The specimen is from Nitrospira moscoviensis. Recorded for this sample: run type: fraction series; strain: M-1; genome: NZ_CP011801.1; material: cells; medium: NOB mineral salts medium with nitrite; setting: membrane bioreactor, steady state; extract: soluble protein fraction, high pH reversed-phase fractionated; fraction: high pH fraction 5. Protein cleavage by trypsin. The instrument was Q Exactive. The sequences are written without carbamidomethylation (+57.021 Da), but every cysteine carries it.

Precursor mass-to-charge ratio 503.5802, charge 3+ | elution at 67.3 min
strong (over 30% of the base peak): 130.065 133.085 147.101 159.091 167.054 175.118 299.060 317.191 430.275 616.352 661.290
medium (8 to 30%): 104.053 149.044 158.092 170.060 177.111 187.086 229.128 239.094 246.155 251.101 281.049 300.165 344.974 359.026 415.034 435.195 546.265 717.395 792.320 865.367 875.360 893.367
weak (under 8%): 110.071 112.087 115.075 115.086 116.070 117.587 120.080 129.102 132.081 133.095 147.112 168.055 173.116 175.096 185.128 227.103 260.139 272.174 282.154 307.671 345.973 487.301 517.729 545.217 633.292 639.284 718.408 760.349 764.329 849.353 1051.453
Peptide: DYRPEMTWLAAR - near certain
Modified residues: none | Chemical formula: C67H101N19O19S | Calculated mass: 1507.7242 Da | Explained intensity: 45% | Bond coverage: 8 of 11 | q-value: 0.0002 | Source protein: Glutathionylspermidine synthase pre-ATP-grasp-like domain-containing protein (NITMOv2_4077, A0A0K2GHR0) | Measured neutral mass: 1507.719 Da
Interpreted peaks: 104.05 -> imm M, 112.09 -> imm R-NH3, 158.09 -> y1-NH3, 159.09 -> imm W, 175.12 -> y1, 185.13 -> LA internal, 227.10 -> PE internal, 229.13 -> y2-NH3, 246.16 -> y2, 251.10 -> a2, 300.17 -> y3-NH3, 317.19 -> y3, 430.28 -> y4, 435.20 -> b3, 546.27 -> YRPE internal, 616.35 -> y5, 633.29 -> a5, 661.29 -> b5, 717.40 -> y6, 764.33 -> a6, 792.32 -> b6, 875.36 -> b7-H2O, 893.37 -> b7